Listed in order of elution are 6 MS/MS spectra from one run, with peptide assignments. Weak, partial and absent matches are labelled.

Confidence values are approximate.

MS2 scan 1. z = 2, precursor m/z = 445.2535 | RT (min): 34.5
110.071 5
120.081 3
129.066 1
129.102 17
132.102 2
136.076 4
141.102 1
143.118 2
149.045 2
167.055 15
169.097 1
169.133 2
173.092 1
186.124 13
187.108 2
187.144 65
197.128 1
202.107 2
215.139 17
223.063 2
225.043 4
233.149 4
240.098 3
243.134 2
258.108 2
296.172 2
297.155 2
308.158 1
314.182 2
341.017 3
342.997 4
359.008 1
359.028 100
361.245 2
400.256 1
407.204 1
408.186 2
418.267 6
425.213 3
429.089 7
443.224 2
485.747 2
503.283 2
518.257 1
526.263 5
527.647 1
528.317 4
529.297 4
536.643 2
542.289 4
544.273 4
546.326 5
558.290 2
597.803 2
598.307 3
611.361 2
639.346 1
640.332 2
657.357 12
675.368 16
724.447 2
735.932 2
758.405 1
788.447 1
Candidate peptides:
#1 TLEQGKTL [high, 99%]
Matched peaks:
110.071 5 ?
120.081 3 ?
129.066 1 ?
129.102 17 ?
132.102 2 y1
136.076 4 ?
141.102 1 ?
143.118 2 ?
149.045 2 ?
167.055 15 ?
169.097 1 ?
169.133 2 ?
173.092 1 ?
186.124 13 ?
187.108 2 ?
187.144 65 a2
197.128 1 b2-H2O
202.107 2 ?
215.139 17 b2
223.063 2 ?
225.043 4 ?
233.149 4 y2
240.098 3 ?
243.134 2 ?
258.108 2 ?
296.172 2 ?
297.155 2 ?
308.158 1 ?
314.182 2 QGK internal
341.017 3 ?
342.997 4 ?
359.008 1 ?
359.028 100 ?
361.245 2 y3
400.256 1 y4-H2O
407.204 1 ?
408.186 2 ?
418.267 6 y4
425.213 3 ?
429.089 7 ?
443.224 2 EQGK internal
485.747 2 ?
503.283 2 ?
518.257 1 ?
526.263 5 ?
527.647 1 ?
528.317 4 y5-H2O
529.297 4 y5-NH3
536.643 2 ?
542.289 4 ?
544.273 4 ?
546.326 5 y5
558.290 2 ?
597.803 2 ?
598.307 3 ?
611.361 2 ?
639.346 1 b6-H2O
640.332 2 b6-NH3
657.357 12 b6
675.368 16 y6
724.447 2 ?
735.932 2 ?
758.405 1 b7
788.447 1 y7

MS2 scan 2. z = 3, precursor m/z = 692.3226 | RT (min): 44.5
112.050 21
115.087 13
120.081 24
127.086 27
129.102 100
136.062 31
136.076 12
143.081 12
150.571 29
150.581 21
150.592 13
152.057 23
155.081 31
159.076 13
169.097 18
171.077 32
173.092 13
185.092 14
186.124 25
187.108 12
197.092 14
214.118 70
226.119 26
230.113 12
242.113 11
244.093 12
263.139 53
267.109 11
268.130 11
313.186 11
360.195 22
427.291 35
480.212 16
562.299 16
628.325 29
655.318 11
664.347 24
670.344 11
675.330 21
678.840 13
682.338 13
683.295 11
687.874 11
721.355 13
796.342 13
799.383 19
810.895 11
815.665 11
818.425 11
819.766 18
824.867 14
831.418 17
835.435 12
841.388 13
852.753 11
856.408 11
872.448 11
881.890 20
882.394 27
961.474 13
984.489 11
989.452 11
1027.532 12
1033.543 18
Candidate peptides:
#1 VNVNDQTNEGIM[Oxidation]HESKPF [low, 60%]
#2 none of these [low, 40%]
Matched peaks:
112.050 21 ?
115.087 13 ?
120.081 24 immonium F
127.086 27 ?
129.102 100 ?
136.062 31 ?
136.076 12 ?
143.081 12 ?
150.571 29 ?
150.581 21 ?
150.592 13 ?
152.057 23 ?
155.081 31 ?
159.076 13 ?
169.097 18 ?
171.077 32 ?
173.092 13 ?
185.092 14 ?
186.124 25 a2
187.108 12 ?
197.092 14 b2-NH3
214.118 70 b2
226.119 26 ?
230.113 12 ?
242.113 11 ?
244.093 12 ?
263.139 53 y2
267.109 11 ?
268.130 11 ?
313.186 11 b3
360.195 22 ?
427.291 35 ?
480.212 16 ?
562.299 16 ?
628.325 29 ?
655.318 11 ?
664.347 24 ?
670.344 11 ?
675.330 21 ?
678.840 13 ?
682.338 13 ?
683.295 11 ?
687.874 11 ?
721.355 13 ?
796.342 13 ?
799.383 19 ?
810.895 11 ?
815.665 11 ?
818.425 11 ?
819.766 18 ?
824.867 14 y14++
831.418 17 ?
835.435 12 ?
841.388 13 ?
852.753 11 ?
856.408 11 ?
872.448 11 ?
881.890 20 y15++
882.394 27 y15++ M+1
961.474 13 ?
984.489 11 ?
989.452 11 ?
1027.532 12 ?
1033.543 18 ?

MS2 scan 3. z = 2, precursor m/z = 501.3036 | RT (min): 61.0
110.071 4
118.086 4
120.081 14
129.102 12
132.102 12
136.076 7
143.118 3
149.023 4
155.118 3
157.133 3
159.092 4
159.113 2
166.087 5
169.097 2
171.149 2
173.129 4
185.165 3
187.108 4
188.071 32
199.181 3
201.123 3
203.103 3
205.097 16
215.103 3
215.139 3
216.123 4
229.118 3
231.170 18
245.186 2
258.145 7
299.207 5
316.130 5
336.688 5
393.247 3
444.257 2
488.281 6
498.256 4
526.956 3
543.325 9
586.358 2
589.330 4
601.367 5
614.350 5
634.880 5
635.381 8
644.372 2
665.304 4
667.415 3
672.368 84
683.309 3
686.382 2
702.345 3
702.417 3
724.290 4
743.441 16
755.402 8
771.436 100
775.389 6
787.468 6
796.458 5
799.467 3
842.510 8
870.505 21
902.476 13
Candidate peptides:
#1 RVTSVEVVL [fairly high, 90%]
Matched peaks:
110.071 4 ?
118.086 4 ?
120.081 14 ?
129.102 12 ?
132.102 12 y1
136.076 7 ?
143.118 3 ?
149.023 4 ?
155.118 3 ?
157.133 3 ?
159.092 4 ?
159.113 2 SV-CO internal
166.087 5 ?
169.097 2 SV-H2O internal
171.149 2 ?
173.129 4 VT-CO internal
185.165 3 ?
187.108 4 SV internal
188.071 32 ?
199.181 3 ?
201.123 3 VT internal
203.103 3 ?
205.097 16 ?
215.103 3 ?
215.139 3 ?
216.123 4 ?
229.118 3 VE internal
231.170 18 y2
245.186 2 ?
258.145 7 ?
299.207 5 ?
316.130 5 ?
336.688 5 b6++
393.247 3 ?
444.257 2 b4
488.281 6 ?
498.256 4 ?
526.956 3 ?
543.325 9 b5
586.358 2 ?
589.330 4 ?
601.367 5 ?
614.350 5 ?
634.880 5 ?
635.381 8 ?
644.372 2 a6
665.304 4 ?
667.415 3 ?
672.368 84 b6
683.309 3 ?
686.382 2 ?
702.345 3 ?
702.417 3 ?
724.290 4 ?
743.441 16 a7
755.402 8 ?
771.436 100 b7
775.389 6 ?
787.468 6 ?
796.458 5 ?
799.467 3 ?
842.510 8 a8
870.505 21 b8
902.476 13 ?

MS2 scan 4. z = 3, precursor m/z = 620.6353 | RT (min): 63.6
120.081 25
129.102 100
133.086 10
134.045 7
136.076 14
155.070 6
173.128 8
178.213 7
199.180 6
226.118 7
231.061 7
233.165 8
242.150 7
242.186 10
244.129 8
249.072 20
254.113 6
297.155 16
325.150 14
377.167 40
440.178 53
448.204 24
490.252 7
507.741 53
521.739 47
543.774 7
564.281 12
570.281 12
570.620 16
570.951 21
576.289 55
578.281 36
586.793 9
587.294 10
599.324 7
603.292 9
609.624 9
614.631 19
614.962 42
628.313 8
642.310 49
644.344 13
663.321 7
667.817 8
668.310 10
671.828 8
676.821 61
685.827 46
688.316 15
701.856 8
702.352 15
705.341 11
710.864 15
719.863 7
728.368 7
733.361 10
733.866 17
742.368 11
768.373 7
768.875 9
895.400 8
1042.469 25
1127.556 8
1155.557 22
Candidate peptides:
#1 KKDFEYCQLQSKVED [fairly high, 90%]
Matched peaks:
120.081 25 immonium F
129.102 100 b2++
133.086 10 ?
134.045 7 y1
136.076 14 immonium Y
155.070 6 ?
173.128 8 ?
178.213 7 ?
199.180 6 ?
226.118 7 ?
231.061 7 ?
233.165 8 ?
242.150 7 QL internal
242.186 10 ?
244.129 8 KD internal
249.072 20 ?
254.113 6 ?
297.155 16 ?
325.150 14 ?
377.167 40 ?
440.178 53 ?
448.204 24 ?
490.252 7 y4
507.741 53 ?
521.739 47 b8++
543.774 7 ?
564.281 12 ?
570.281 12 ?
570.620 16 ?
570.951 21 ?
576.289 55 ?
578.281 36 b9++
586.793 9 ?
587.294 10 ?
599.324 7 ?
603.292 9 ?
609.624 9 ?
614.631 19 precursor-H2O+++
614.962 42 precursor-NH3+++
628.313 8 ?
642.310 49 b10++
644.344 13 ?
663.321 7 ?
667.817 8 ?
668.310 10 ?
671.828 8 ?
676.821 61 b11-H2O++
685.827 46 b11++
688.316 15 y6-NH3
701.856 8 ?
702.352 15 ?
705.341 11 y6
710.864 15 ?
719.863 7 ?
728.368 7 ?
733.361 10 ?
733.866 17 ?
742.368 11 ?
768.373 7 ?
768.875 9 ?
895.400 8 ?
1042.469 25 b8
1127.556 8 a9
1155.557 22 b9

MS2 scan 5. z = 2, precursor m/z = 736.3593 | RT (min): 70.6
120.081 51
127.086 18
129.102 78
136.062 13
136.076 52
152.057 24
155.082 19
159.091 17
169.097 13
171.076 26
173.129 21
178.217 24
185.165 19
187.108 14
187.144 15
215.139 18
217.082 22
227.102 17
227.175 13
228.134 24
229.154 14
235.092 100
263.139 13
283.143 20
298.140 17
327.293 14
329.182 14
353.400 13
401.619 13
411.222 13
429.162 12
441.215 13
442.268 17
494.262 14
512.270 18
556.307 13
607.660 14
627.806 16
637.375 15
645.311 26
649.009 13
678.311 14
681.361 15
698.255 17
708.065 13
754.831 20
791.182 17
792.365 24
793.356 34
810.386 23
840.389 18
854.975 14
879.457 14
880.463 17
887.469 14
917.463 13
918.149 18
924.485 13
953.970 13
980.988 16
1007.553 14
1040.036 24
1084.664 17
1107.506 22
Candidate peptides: no reliable match

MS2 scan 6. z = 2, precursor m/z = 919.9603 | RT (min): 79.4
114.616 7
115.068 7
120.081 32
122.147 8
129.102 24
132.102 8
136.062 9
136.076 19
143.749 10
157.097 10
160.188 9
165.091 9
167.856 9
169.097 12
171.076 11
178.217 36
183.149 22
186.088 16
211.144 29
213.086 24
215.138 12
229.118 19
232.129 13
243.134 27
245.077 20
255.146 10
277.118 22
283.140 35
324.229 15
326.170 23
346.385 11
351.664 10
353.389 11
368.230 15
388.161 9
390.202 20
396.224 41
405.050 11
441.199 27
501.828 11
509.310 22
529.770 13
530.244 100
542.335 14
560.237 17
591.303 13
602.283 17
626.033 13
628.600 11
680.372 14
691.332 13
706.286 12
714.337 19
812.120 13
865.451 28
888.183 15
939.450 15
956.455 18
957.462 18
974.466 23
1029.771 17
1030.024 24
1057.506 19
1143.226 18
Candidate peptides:
#1 ANPIIGNGGAPDTTALDEL [fairly high, 90%]
Matched peaks:
114.616 7 ?
115.068 7 ?
120.081 32 ?
122.147 8 ?
129.102 24 ?
132.102 8 y1
136.062 9 ?
136.076 19 ?
143.749 10 ?
157.097 10 ?
160.188 9 ?
165.091 9 ?
167.856 9 ?
169.097 12 ?
171.076 11 ?
178.217 36 ?
183.149 22 ?
186.088 16 b2
211.144 29 ?
213.086 24 ?
215.138 12 ?
229.118 19 ?
232.129 13 ?
243.134 27 y2-H2O
245.077 20 ?
255.146 10 a3
277.118 22 ?
283.140 35 b3
324.229 15 PII internal
326.170 23 ?
346.385 11 ?
351.664 10 ?
353.389 11 ?
368.230 15 a4
388.161 9 ?
390.202 20 ?
396.224 41 b4
405.050 11 ?
441.199 27 ?
501.828 11 ?
509.310 22 b5
529.770 13 ?
530.244 100 ?
542.335 14 ?
560.237 17 ?
591.303 13 ?
602.283 17 ?
626.033 13 ?
628.600 11 ?
680.372 14 b7
691.332 13 ?
706.286 12 ?
714.337 19 ?
812.120 13 ?
865.451 28 b10
888.183 15 ?
939.450 15 ?
956.455 18 y9-H2O
957.462 18 y9-H2O M+1
974.466 23 y9
1029.771 17 ?
1030.024 24 ?
1057.506 19 ?
1143.226 18 ?

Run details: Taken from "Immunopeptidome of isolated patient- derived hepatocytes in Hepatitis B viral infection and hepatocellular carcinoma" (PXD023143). Material from Homo sapiens was analysed. HLA-I immunoprecipitation from isolated hepatocytes; peptides eluted with 0.15% TFA, 10 kDa filtered, C18/HLB desalted; nanoLC (50 cm C18, 2 h gradient) on Orbitrap Fusion Lumos, positive mode, DDA with HCD fragmentation. The sample: extract: HLA-I bound peptides (immunoprecipitation). No protease digestion was performed before the peptides were measured. These are HCD spectra acquired on Orbitrap Fusion Lumos.